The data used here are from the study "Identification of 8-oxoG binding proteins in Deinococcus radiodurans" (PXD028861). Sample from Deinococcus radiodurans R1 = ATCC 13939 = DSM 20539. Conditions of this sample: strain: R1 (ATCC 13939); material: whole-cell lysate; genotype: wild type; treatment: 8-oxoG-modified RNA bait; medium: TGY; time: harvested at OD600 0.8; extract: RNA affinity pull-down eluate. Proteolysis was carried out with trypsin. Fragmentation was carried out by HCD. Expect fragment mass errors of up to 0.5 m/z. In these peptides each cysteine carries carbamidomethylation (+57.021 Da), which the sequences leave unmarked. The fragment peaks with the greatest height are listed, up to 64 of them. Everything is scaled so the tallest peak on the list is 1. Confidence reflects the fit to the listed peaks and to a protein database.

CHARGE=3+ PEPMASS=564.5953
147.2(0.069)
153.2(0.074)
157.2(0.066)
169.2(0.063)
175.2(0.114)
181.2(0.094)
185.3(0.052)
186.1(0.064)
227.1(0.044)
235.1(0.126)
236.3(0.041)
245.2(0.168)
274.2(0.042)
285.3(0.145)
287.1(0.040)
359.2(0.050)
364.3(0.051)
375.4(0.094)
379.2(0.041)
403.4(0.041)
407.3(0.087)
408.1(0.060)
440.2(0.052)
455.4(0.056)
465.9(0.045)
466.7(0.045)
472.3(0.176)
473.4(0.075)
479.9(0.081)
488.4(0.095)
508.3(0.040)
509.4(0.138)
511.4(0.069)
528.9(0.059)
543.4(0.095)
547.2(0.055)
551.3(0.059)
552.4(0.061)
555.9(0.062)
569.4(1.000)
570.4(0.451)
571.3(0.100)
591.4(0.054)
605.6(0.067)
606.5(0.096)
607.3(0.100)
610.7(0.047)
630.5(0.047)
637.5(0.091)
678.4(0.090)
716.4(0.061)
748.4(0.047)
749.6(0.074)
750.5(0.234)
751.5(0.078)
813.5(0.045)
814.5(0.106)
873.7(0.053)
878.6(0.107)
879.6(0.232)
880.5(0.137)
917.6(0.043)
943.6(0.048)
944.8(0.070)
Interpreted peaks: 175.2 -> y(1) +R; 375.4 -> y(3) +AE; 569.4 -> y(5) +PP; 285.3 -> y(5)^2; 716.4 -> y(6) +M[Oxidation]; 813.5 -> y(7) +P; 407.3 -> y(7)^2; 274.2 -> b(3) +SGE; 508.3 -> b(5) +PH; 637.5 -> b(6) +E; 750.5 -> b(7) +L; 879.6 -> b(8) +Q[Deamidated]; 157.2 -> y(1)-18; 455.4 -> y(4)-17; 552.4 -> y(5)-17; 479.9 -> b(9)-18^2; 570.4 -> y(5) M+1; 751.5 -> b(7) M+1; 880.5 -> b(8) M+1
Best match: SGEPHELQ[Deamidated]PM[Oxidation]PPAER
Probability: 95%
Modified residues: deamidation on Q8 and oxidation on M10 | Theoretical neutral mass: 1690.7621 Da | Mass error: +1.2 ppm | Matched intensity: 49% | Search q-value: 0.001 | Order taken from the database: S1-E3, P4-H5, A13-E14